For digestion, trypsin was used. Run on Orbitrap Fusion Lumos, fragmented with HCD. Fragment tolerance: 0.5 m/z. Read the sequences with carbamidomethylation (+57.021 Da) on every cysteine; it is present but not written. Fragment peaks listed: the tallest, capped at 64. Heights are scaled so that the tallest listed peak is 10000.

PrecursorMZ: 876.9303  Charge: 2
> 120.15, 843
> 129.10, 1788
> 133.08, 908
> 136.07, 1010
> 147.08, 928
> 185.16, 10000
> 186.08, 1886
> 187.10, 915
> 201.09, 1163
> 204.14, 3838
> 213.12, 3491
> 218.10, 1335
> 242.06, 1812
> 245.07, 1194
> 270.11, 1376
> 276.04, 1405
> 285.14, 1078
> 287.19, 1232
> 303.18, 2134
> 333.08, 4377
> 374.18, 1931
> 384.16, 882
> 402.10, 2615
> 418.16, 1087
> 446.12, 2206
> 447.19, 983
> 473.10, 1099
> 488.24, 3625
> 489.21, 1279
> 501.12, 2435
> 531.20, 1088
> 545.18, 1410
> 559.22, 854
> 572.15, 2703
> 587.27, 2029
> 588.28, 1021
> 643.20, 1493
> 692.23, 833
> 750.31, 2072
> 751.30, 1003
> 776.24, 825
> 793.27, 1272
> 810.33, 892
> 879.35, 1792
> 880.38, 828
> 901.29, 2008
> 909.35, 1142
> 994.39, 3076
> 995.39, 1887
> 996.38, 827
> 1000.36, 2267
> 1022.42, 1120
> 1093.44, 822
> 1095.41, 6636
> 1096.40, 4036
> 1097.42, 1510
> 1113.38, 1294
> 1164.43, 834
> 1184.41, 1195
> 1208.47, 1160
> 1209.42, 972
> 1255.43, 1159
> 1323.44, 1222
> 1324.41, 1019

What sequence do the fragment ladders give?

Precursor (2+) at m/z 876.9303: neutral mass 1751.846 Da.

y series, reading in from the C-terminus, initial value water plus a proton (19.018):
y1 147.08: +128.06 = K/Q
y2 204.14: +57.06 = G
y3 303.18: +99.04 = V
y4 374.18: +71.00 = A
y5 488.24: +114.06 = N
y6 587.27: +99.03 = V
y7 750.31: +163.04 = Y
y8 879.35: +129.04 = E
y9 994.39: +115.04 = D
y10 1095.41: +101.02 = T
y11 1208.47: +113.06 = L/I
y12 1323.44: +114.97 = D
Subtract the last y ion from the whole peptide (MH+): 429.41 = a gap of unknown composition

The b ladder begins at 1.007 (a proton) and is read from the N-terminus:
b2 213.12: +212.11 = possibly D + P, or L/I + V (order not shown)
b3 270.11: +56.99 = G
b5 545.18: +275.07 = possibly C(+57.02) + D, or F + K/Q, or K/Q + M(+15.99) (order not shown)

Between the cleavages of b 270.11 and y 1323.44, by the precursor mass: 160.31 = C(+57.02)

From these steps alone: <gap 212.11>GCDLTDEYVNAVG(K/Q). I and L are not distinguished.

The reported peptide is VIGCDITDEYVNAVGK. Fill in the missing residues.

212.11 = VI (calculated 212.152)
Its calculated mass is 1751.840 Da, and the precursor gives 1751.846.

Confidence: near certain, 99%
Peak assignments: 129.10 (y1-H2O+), 136.07 (imm(Y)), 147.08 (y1+), 185.16 (a2+), 204.14 (y2+), 213.12 (b2+), 242.06 (a3+), 270.11 (b3+), 285.14 (y3-H2O+), 303.18 (y3+), 374.18 (y4+), 402.10 (a4+), 488.24 (y5+), 489.21 (y5+ iso1), 545.18 (b5+), 587.27 (y6+), 588.28 (y6+ iso1), 750.31 (y7+), 751.30 (y7+ iso1), 879.35 (y8+), 880.38 (y8+ iso1), 994.39 (y9+), 995.39 (y9+ iso1), 1095.41 (y10+), 1096.40 (y10+ iso1), 1208.47 (y11+), 1209.42 (y11+ iso1), 1323.44 (y12+), 1324.41 (y12+ iso1)